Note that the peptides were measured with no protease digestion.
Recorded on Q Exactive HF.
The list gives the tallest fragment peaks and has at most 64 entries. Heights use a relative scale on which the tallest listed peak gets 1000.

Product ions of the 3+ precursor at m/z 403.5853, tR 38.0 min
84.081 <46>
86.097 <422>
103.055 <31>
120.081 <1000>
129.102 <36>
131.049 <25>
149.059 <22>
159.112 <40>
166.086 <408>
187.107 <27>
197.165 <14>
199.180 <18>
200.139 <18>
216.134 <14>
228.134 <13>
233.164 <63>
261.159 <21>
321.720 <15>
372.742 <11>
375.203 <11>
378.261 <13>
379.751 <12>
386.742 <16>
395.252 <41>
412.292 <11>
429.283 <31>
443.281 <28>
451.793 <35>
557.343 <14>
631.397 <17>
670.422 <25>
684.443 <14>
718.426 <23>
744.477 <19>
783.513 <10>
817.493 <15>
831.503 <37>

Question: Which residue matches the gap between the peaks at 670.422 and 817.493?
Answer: Taking the difference yields 147.071, in agreement with phenylalanine (F), residue mass 147.068.

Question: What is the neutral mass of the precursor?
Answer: Taking the proton mass 1.00728 off the m/z and then multiplying by 3 gives 1207.734 Da.

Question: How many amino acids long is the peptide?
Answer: Peptide length = 10 residues.

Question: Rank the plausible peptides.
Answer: {"VSKKNIFLLF": "98%"}

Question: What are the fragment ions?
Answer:
84.08  immonium K-NH3
86.10  immonium L/I
120.08  immonium F
159.11  a2
166.09  y1
187.11  b2
200.14  NI-CO internal
216.13  SK internal
228.13  NI internal
261.16  y2-H2O
375.20  NIF internal
557.34  b5
670.42  b6
817.49  b7

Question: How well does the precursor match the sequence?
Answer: The m/z should be 403.5849 in theory, so the error is +1.0 ppm.

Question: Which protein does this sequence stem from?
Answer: Double-stranded RNA-specific adenosine deaminase (ADAR, P55265), residues 1156 to 1165.